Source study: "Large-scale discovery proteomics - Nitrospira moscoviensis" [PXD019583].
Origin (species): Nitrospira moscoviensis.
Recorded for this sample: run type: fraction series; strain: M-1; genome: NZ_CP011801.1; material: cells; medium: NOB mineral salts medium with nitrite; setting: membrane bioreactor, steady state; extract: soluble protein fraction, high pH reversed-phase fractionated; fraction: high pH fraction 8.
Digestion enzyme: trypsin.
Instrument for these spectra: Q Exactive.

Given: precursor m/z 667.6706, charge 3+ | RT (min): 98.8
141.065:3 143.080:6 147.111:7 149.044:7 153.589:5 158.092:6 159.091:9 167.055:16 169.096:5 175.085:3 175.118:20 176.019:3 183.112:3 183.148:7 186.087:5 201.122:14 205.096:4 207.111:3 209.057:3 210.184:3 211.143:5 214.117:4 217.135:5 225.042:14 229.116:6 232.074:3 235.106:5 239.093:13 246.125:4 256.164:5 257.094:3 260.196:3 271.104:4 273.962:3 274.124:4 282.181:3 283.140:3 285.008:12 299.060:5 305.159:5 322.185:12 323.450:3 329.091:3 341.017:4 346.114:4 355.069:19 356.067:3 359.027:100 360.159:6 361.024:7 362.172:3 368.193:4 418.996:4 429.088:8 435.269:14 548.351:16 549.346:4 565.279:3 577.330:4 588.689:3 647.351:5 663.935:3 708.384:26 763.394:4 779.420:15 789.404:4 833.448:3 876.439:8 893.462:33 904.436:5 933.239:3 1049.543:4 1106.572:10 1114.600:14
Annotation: 175.118 = y1 +R | 322.185 = y2 +F | 435.269 = y3 +I | 548.351 = y4 +L | 708.384 = y5 +C(+57.02) | 779.420 = y6 +A | 893.462 = y7 +N | 1049.543 = y9 +GV | 1106.572 = y10 +G | 143.080 = b2 +AA | 256.164 = b3 +L | 158.092 = y1-NH3 | 305.159 = y2-NH3 | 876.439 = y7-NH3 | 214.117 = int(GGV) | 346.114 = int(NAC(+57.02))
Sequence: AALSNSFGFGGVNAC(+57.02)LIFR
ID confidence: 99%
Runners-up: none
Mods: carbamidomethylation on C15
Error: -1.9 ppm
Matched intensity: 31%
Bond coverage: 11 of 18
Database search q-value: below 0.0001
Source protein: 3-oxoacyl-[acyl-carrier-protein] synthase 2 (fabF, A0A0K2G906)
Species: Nitrospira moscoviensis
Stretches of unproven order: S4-F9, G11-V12